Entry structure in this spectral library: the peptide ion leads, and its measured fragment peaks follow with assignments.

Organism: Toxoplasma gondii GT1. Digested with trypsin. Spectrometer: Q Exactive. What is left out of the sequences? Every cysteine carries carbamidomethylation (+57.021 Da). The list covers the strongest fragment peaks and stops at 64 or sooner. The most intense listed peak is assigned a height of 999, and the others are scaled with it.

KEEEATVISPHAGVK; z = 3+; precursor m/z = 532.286
110.072: 141 = immonium H
113.071: 185
120.081: 153
127.086: 76
129.102: 999 = y1-H2O
130.086: 167 = y1-NH3
136.076: 146
141.102: 93
147.112: 209 = y1
157.133: 158
159.076: 78
167.093: 150
169.097: 89
173.128: 78
175.119: 212
185.128: 110
197.092: 99
201.123: 93
207.076: 128
209.164: 454
234.146: 86
240.132: 75 = b2-H2O
252.100: 135
264.162: 86
270.108: 79
278.150: 93
304.274: 123
304.678: 155 = y6^2+
313.187: 81
374.239: 174 = y4
375.235: 102
424.267: 278
443.217: 120
461.246: 81
462.243: 126 = internal PHAGV
496.909: 169
511.301: 236 = y5
535.258: 371
551.780: 76
570.775: 155
576.263: 106
580.292: 106
587.263: 159 = b5
608.350: 519 = y6
608.801: 281
610.333: 268
614.288: 404
640.777: 94
641.287: 102
670.301: 239 = b6-H2O
671.290: 164 = b6-NH3
682.339: 112
688.313: 290 = b6
691.346: 105
695.384: 445 = y7
696.398: 170
705.299: 252
705.804: 267
708.306: 122
740.816: 280
769.372: 123 = b7-H2O
771.457: 221
787.381: 370 = b7
808.468: 268 = y8
Posterior probability: 99%

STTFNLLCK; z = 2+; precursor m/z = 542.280
84.045: 177
84.081: 266 = immonium K-NH3
86.097: 999 = immonium L/I
87.056: 75 = immonium N
98.060: 92
101.071: 60
102.055: 74
110.072: 114
116.071: 308
120.081: 683 = immonium F
129.102: 321 = y1-H2O
130.086: 150 = y1-NH3
132.102: 62
133.061: 60
136.076: 226
143.082: 277
143.118: 780
147.113: 239 = y1
161.092: 271 = a2
171.077: 174 = b2-H2O
171.113: 124
175.121: 70
185.092: 62
189.087: 220 = b2
197.128: 64
204.134: 62
213.087: 60
221.129: 210
226.119: 88
228.134: 61 = internal NL
244.093: 93
254.113: 85
256.202: 451
267.116: 99
268.201: 70
270.109: 69
272.125: 168 = b3-H2O
284.197: 135
289.133: 70 = y2-H2O
296.196: 72
301.187: 62
307.144: 503 = y2
313.115: 77
319.112: 62
345.162: 75
363.165: 98 = internal TFN
375.203: 84 = internal FNL
416.214: 291
417.243: 59
420.229: 243 = y3
476.248: 93 = internal TFNL
480.753: 178
528.328: 94
533.313: 180 = y4
568.271: 156
589.290: 129
630.329: 72 = y5-NH3
647.355: 410 = y5
688.363: 121
742.408: 66
794.424: 290 = y6
801.448: 239
802.427: 155
895.471: 270 = y7
Posterior probability: 99%

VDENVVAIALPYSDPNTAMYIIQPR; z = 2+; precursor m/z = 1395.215
193.096: 30
196.199: 33
196.310: 44
210.005: 181
210.025: 37
221.091: 39
272.172: 118 = y2
289.154: 278
304.277: 55
309.179: 84
335.160: 116
352.187: 120
359.118: 58 = internal DEN
384.222: 34 = internal NVVA
400.227: 83 = y3
430.188: 30 = a4
442.232: 33
458.186: 132 = b4
529.253: 30
540.227: 32 = b5-NH3
557.252: 152 = b5
583.266: 30
611.271: 57
625.308: 30
626.392: 41 = y5
628.292: 147
642.308: 33
656.317: 52 = b6
696.346: 45
699.334: 38
710.337: 52 = b7-NH3
713.342: 29
724.348: 68
727.362: 92 = b7
741.377: 112
795.404: 63
798.402: 39
812.413: 142
823.417: 49 = b8-NH3
840.439: 79 = b8
894.451: 44 = b9-NH3
911.474: 151 = b9
920.496: 39 = y7
925.484: 60
1007.544: 31 = b10-NH3
1024.567: 44 = b10
1039.583: 34
1303.680: 691 = y11
1418.693: 48 = y12
1505.708: 58 = y13
1506.745: 29
1715.892: 83
1748.838: 30 = y15-NH3
1765.859: 999 = y15
1767.827: 320
1878.949: 159 = y16
1879.928: 182
1949.988: 241 = y17
2063.027: 83 = y18
2065.014: 38
2134.066: 55 = y19
2135.125: 86
2136.073: 30
2233.117: 34 = y20
Posterior probability: 99%

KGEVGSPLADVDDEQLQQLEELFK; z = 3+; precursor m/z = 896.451
197.128: 128
201.122: 122
210.007: 348
215.102: 122 = internal DV
215.139: 132 = internal LE-CO
240.097: 231
242.149: 239 = internal QL
243.133: 153 = internal LE
245.076: 180 = internal DE
259.092: 132 = internal EE
294.181: 531 = y2
330.129: 136 = internal DVD
353.180: 165
360.102: 173 = internal DDE
372.175: 157 = internal LEE
397.206: 155 = b4-NH3
407.265: 279 = y3
414.232: 161 = b4
477.748: 130 = b10^2+
482.224: 139
518.291: 144 = y4-H2O
536.309: 432 = y4
537.304: 140
540.275: 177 = b6-H2O
558.286: 512 = b6
611.295: 150
612.376: 150
629.338: 114 = y10-H2O^2+
665.352: 525 = y5
706.833: 126 = b14^2+
720.351: 116
727.402: 136
768.424: 397 = b8
778.431: 564 = y6
839.463: 613 = b9
888.477: 206 = y7-H2O
889.460: 342 = y7-NH3
906.491: 567 = y7
919.458: 204
927.475: 136
954.488: 999 = b10
956.480: 170
998.541: 193
999.505: 165
1016.531: 179 = y8-H2O
1017.529: 561 = y8-NH3
1019.516: 197
1034.548: 677 = y8
1053.558: 457 = b11
1055.544: 121
1056.564: 118
1147.630: 471 = y9
1149.613: 181
1168.579: 332 = b12
1275.674: 178 = y10
1278.641: 201
1283.615: 286 = b13
1284.601: 236
1412.655: 263 = b14
1413.638: 213
1540.705: 290 = b15
1634.773: 133 = y13
1653.792: 166 = b16
1654.761: 141
Posterior probability: 99%